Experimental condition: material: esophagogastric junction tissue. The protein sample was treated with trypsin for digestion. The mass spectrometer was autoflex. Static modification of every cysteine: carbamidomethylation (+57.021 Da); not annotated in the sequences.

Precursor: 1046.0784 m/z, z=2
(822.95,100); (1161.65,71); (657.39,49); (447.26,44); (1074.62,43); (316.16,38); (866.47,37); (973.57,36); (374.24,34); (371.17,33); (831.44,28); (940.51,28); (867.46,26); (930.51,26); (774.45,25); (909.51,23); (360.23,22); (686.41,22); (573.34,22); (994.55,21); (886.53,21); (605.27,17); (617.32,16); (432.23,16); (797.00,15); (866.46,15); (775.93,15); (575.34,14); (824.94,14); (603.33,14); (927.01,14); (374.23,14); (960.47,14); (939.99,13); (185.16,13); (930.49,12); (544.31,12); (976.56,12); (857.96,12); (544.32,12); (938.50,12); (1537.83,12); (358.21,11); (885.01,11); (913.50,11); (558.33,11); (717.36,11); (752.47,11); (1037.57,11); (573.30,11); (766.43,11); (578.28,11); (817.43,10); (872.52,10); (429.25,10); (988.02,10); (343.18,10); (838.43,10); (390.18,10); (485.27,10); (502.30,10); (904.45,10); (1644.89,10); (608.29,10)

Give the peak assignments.
374.24 is y4, 502.30 is y5, 573.34 is y6, 686.41 is y7, 886.53 is y9, 973.57 is y10, 1074.62 is y11, 1161.65 is y12, 1644.89 is y16, 822.95 is y16 2+, 866.47 is y17 2+, 939.99 is y18 2+, 360.23 is b3, 447.26 is b4, 544.32 is b5, 657.39 is b6, 817.43 is b7, 930.51 is b8, 485.27 is y5-NH3, 857.96 is y17-NH3 2+, 988.02 is y19-NH3 2+, 429.25 is b4-H2O, 185.16 is a2, 1037.57 is p-NH3 2+

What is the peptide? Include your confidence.
VLFSPICLSTSLSLAQVGAK
Est. probability: 0.99

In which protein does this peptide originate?
Serpin B5 (SERPINB5, P36952), residues 28 to 47.

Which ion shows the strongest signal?
You are looking at y16 2+ at m/z 822.95, which corresponds to the last 16 residues (PICLSTSLSLAQVGAK), charge 2+.

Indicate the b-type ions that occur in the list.
b3, b4, b5, b6, b7 and b8.

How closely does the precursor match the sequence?
Computed m/z 1046.0796, giving -1.1 ppm error.